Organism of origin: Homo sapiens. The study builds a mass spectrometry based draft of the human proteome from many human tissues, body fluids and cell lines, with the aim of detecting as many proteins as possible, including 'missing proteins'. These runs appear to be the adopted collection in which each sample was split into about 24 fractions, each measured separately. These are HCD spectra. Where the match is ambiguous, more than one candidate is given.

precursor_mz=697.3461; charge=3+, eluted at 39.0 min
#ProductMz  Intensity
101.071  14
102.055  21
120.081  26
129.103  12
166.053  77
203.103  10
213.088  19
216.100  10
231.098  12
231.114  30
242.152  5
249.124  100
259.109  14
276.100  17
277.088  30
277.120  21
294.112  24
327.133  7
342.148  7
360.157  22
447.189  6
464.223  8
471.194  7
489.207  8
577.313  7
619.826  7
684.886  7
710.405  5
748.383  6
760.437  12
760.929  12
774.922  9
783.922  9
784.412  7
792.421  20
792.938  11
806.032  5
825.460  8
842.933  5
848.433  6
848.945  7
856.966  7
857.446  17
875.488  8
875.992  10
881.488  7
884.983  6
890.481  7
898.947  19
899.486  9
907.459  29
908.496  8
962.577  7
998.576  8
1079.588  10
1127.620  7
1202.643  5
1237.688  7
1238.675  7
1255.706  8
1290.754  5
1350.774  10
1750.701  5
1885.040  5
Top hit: EFTESQLQEGKHVIGLQM[+15.9949] (0.90)
Modified residues: oxidation on M18; Elemental formula: C90H144N24O31S; Theoretical neutral mass: 2089.0150 Da; Explained intensity: 61%; Bonds covered: 5 of 17; Measured neutral mass: 2089.016 Da
Peaks accounted for:
| m/z | ion |
|---|---|
| 249.12 | a2+ |
| 166.05 | y1+ |
| 277.09 | y2-NH3+ |
| 907.46 | y16++ |
| 120.08 | F immonium |
| 294.11 | y2+ |
| 360.16 | b3-H2O+ |
| 102.06 | a1+ |
| 277.12 | b2+ |
| 792.42 | y14++ |
| 213.09 | TE-H2O internal |
| 898.95 | b16++ |
| 276.10 | y2-H2O+ |
| 259.11 | b2-H2O+ |
| 101.07 | Q immonium |
| 231.10 | TE internal |
| 216.10 | SQ internal |
| 203.10 | TE-CO internal |
| 464.22 | y4+ |
| 489.21 | b4-H2O+ |
| 619.83 | y11-NH3++ |
| 848.43 | y15-NH3++ |
| 447.19 | y4-NH3+ |
| 242.15 | QL internal |